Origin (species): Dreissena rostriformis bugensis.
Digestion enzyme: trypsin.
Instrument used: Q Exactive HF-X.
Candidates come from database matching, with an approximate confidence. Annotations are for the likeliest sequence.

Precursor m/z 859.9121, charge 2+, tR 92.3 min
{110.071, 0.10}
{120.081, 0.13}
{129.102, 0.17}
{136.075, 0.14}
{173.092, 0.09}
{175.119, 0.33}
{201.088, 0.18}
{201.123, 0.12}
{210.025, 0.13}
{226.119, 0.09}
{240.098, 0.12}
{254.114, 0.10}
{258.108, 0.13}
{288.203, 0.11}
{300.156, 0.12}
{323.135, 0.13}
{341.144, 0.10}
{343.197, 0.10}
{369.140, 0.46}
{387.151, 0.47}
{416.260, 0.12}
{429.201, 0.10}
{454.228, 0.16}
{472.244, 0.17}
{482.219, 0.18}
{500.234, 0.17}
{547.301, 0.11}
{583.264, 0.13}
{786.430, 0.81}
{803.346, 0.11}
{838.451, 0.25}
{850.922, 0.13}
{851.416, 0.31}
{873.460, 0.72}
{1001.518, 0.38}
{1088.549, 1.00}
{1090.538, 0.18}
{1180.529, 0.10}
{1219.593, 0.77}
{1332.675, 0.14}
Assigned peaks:
175.12	y1 +R
288.20	y2 +I
416.26	y3 +Q
547.30	y4 +M
786.43	y7 +PAA
873.46	y8 +S
1001.52	y9 +Q
1088.55	y10 +S
1219.59	y11 +M
1332.68	y12 +I
201.09	b2 +EA
387.15	b4 +AD
500.23	b5 +I
254.11	b3-H2O
369.14	b4-H2O
482.22	b5-H2O
173.09	a2
258.11	internal AAD
300.16	internal ADI
Peptide: EAADIMSQSPAAMQIR
Certainty: secure, 99%
Formula: C70H119N21O25S2; Theoretical neutral mass: 1717.8127 Da; Share of listed intensity explained: 68%; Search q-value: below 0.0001; Observed mass: 1717.810 Da; Order not shown by the fragments: E1-A2, A3-D4, P10-A12